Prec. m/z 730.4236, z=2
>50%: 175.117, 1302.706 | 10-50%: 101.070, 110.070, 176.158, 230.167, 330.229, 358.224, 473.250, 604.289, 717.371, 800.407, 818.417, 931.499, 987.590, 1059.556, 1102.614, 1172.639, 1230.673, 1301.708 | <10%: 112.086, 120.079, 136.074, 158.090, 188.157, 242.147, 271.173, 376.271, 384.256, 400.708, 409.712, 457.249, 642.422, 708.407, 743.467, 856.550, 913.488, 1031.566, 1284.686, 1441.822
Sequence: [TMT6plex]-QDMLTLQLIR
Match confidence: 0.99
Other possibilities: none
Chemical formula: C61[13C]4H115N16[15N]O18S; Intensity explained: 65%; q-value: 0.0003; Protein: phosphatidylinositol 3-kinase (NEMVEDRAFT_v1g242402, A7S2J3); Observed mass: 1458.833 Da; Order not fixed by the main ion series: none
Peak annotations:
Imm-Q 101.070
Imm-R-NH3 112.086
y1-NH3 158.090
y1 175.117
whole tag 230.167
int(LQ) 242.147
y2-NH3 271.173
a1 330.229
b1 358.224
y3-NH3 384.256
b2 473.250
b3 604.289
y5 642.422
b4 717.371
y6 743.467
b5-H2O 800.407
b5 818.417
y7 856.550
b6-H2O 913.488
b6 931.499
y8 987.590
a7 1031.566
b7 1059.556
y9 1102.614
b8 1172.639

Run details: The sample originates from Nematostella vectensis. The sample: material: decellularized mesoglea (extracellular matrix). Proteolysis: trypsin. These spectra were measured on Q Exactive.